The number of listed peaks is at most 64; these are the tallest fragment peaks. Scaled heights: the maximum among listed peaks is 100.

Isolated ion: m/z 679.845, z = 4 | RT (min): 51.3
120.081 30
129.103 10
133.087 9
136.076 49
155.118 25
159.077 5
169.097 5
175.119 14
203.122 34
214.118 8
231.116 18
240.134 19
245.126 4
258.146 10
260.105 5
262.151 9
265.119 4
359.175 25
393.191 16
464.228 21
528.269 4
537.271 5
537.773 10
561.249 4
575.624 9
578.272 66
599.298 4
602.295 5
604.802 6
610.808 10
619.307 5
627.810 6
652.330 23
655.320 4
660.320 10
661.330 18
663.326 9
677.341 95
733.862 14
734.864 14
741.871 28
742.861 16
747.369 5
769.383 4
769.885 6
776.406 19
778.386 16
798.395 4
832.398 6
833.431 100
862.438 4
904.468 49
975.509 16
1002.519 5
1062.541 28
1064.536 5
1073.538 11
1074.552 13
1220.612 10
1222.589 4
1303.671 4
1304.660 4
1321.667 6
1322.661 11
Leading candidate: VMQIGSRETAFTYAVSAAGVVNAMSR
Match confidence: 99%
Modifications: none; Matched intensity: 80%; Neutral mass: 2715.351 Da
Fragment matches: 120.081 -> immonium F, 136.076 -> immonium Y, 159.077 -> int(SA), 175.119 -> y1+, 203.122 -> a2+, 214.118 -> int(VN), 231.116 -> b2+, 240.134 -> int(IGS-H2O), 245.126 -> y2-NH3+, 258.146 -> int(IGS), 260.105 -> int(MQ), 262.151 -> y2+, 265.119 -> int(TY), 359.175 -> b3+, 393.191 -> y3+, 464.228 -> y4+, 528.269 -> b10-H2O++, 537.271 -> b10++, 561.249 -> y5-NH3+, 578.272 -> y5+, 602.295 -> b11-NH3++, 610.808 -> b11++, 652.330 -> b12-H2O++, 660.320 -> y6-NH3+, 661.330 -> b12++, 677.341 -> y6+, 733.862 -> b13-H2O++, 742.861 -> b13++, 769.383 -> b14-H2O++, 769.885 -> b14-H2O++ isotope, 776.406 -> y7+, 778.386 -> b14++, 833.431 -> y8+, 862.438 -> b16-H2O++, 904.468 -> y9+, 975.509 -> y10+, 1002.519 -> b9+, 1062.541 -> y11+, 1073.538 -> b10+, 1220.612 -> b11+, 1321.667 -> b12+

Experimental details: In terms of species, the sample is from Homo sapiens. The digesting enzyme was trypsin. The peptide ions were fragmented by HCD.